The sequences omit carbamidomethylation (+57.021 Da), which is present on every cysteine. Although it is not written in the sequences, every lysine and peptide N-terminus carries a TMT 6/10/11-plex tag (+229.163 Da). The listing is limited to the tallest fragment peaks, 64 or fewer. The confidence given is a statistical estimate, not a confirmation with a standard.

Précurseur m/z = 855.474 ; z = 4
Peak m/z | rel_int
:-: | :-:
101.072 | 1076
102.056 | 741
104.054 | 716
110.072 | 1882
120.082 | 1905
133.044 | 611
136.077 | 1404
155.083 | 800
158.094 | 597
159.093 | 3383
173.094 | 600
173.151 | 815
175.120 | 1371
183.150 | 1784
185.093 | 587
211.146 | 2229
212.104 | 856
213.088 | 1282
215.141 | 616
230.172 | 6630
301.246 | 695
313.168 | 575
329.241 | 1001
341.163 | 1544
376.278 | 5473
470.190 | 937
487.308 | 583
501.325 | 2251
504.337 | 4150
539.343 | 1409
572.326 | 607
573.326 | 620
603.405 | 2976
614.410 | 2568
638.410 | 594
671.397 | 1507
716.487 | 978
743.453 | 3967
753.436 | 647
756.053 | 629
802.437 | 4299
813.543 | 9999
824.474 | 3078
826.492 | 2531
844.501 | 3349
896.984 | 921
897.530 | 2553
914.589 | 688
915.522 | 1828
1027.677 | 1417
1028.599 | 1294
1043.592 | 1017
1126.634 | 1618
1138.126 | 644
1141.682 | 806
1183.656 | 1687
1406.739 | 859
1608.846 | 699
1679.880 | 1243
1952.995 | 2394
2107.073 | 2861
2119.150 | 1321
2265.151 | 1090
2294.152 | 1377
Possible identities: unidentified

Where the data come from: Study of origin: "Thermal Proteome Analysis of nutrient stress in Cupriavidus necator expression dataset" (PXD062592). Species sampled: Cupriavidus necator H16. Experimental condition: strain: H16; material: cells. Protease for the digest: trypsin. Spectra were acquired on Q Exactive. Fragment peaks have been charge-reduced to 1+ wherever their charge could be determined.